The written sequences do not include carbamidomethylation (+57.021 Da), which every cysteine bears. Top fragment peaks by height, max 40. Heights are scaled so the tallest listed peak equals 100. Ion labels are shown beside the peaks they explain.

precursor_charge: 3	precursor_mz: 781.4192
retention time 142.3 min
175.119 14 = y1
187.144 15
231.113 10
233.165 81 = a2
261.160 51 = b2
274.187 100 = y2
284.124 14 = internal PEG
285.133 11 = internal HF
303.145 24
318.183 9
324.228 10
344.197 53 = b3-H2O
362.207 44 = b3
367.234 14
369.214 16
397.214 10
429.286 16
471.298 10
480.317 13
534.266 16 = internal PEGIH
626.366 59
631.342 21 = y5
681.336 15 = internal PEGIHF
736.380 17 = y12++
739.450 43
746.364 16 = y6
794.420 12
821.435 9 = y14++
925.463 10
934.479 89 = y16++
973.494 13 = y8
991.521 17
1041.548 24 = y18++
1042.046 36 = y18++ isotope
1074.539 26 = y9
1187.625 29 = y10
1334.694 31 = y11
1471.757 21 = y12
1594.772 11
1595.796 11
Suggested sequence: LFTLPEGIHFLTNLDELDVR - very high
PTMs: none
Theoretical neutral mass: 2341.2318 Da
Mass error: +1.7 ppm
Explained intensity: 70%
Backbone bonds with an ion: 13 of 19
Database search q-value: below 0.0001
Protein: Gelsolin-like domain-containing protein (NEMVEDRAFT_v1g192951, A7SS67)
Location: 321-340
Observed mass: 2341.236 Da
Stretches of unproven order: L1-F2, P5-E6, G7-I8, N13-L14, E16-D18

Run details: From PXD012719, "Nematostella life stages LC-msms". The sample was prepared from Nematostella vectensis. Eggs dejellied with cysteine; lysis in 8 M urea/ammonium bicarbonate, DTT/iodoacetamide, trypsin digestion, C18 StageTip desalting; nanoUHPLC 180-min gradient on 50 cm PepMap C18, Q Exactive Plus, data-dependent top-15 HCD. Enzyme: trypsin. Dissociation method: HCD.